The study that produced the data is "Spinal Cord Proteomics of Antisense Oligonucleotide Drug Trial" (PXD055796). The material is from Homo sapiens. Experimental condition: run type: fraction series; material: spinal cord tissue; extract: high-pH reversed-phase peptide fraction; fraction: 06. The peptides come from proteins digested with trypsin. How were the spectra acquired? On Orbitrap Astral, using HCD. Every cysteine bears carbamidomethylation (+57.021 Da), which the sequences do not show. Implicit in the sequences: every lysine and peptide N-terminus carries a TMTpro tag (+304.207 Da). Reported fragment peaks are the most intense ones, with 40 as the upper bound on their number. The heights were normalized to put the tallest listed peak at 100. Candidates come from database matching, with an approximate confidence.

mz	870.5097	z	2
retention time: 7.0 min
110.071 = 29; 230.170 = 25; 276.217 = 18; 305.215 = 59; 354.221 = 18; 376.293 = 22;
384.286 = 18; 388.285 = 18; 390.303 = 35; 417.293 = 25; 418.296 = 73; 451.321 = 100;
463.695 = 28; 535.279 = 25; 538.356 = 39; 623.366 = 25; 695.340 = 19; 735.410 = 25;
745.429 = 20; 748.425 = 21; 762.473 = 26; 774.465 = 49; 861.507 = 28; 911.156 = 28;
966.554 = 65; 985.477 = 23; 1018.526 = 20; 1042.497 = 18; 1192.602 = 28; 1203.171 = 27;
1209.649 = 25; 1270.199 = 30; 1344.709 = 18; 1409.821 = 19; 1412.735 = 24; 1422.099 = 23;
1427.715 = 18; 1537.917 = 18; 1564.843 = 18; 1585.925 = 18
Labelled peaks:
451.321,y1
418.296,b1
966.554,y7
305.215,cleaved tag
774.465,b4
538.356,y2
390.303,a1
1192.602,y9-NH3
861.507,b5
1209.649,y9
748.425,y5-H2O
First choice: LLQDSLGGNSK
Match confidence: 0.99
Other candidates: n/a
Elemental formula: C63[13C]14H132N16[15N]4O24 | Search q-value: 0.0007 | From protein: Kinesin-like protein KIF3A (KIF3A, Q9Y496) | Residues: 305-315 | Neutral mass: 1739.005 Da